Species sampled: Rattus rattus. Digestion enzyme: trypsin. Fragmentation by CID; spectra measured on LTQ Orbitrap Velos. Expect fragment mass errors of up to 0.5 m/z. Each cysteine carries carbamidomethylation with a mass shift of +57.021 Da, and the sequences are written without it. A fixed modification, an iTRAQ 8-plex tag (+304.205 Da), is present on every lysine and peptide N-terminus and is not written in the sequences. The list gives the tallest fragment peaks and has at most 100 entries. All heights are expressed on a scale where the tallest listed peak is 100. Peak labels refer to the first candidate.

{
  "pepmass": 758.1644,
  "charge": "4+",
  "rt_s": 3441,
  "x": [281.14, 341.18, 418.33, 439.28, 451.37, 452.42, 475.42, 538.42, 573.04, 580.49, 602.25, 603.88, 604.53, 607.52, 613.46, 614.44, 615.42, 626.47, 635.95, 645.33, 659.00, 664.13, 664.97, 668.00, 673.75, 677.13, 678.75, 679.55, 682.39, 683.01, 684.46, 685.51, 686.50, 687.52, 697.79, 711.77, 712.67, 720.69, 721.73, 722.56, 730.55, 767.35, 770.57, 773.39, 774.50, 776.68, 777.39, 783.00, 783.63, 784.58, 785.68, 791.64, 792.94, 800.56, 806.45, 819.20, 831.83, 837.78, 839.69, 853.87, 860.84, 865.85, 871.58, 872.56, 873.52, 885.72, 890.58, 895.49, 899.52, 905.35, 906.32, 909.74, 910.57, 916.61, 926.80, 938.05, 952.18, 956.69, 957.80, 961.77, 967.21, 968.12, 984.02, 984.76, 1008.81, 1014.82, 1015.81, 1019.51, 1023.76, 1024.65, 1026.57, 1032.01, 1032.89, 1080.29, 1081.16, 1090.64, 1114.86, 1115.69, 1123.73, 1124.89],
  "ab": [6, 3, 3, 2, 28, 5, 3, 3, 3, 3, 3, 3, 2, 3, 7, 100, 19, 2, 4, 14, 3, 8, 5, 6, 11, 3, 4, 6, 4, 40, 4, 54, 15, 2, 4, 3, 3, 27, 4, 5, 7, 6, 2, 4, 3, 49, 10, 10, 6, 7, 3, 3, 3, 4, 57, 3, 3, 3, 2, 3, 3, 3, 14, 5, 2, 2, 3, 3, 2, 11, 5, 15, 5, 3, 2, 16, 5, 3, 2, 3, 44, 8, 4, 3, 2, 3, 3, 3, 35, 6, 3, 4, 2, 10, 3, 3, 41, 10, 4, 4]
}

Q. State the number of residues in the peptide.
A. Number of residues: 22.

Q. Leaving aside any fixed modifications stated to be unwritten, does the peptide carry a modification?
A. No modification to report.

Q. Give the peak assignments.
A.
| m/z | ion |
|---|---|
| 451.37 | y1 +K |
| 614.44 | y2 +Y |
| 685.51 | y3 +A |
| 784.58 | y4 +V |
| 871.58 | y5 +S |
| 984.76 | y6 +L |
| 475.42 | b2 +AV |
| 890.58 | b6 |
| 1090.64 | b8 +AE |
| 967.21 | b15²⁺ |
| 1023.76 | b16²⁺ +L |
| 1080.29 | b17²⁺ +L |
| 1114.86 | b18-H2O²⁺ |
| 905.35 | y13-H2O²⁺ or y13-NH3²⁺ |
| 452.42 | y1 M+1 |
| 615.42 | y2 M+1 |
| 686.50 | y3 M+1 |
| 785.68 | y4 M+1 |

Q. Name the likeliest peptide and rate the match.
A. {"AVTEQGAELSNEERNLLSVAYK": "99%"}

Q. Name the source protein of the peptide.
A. 14-3-3 protein theta (Ywhaq, P68255, Rattus norvegicus), residues 28 to 49.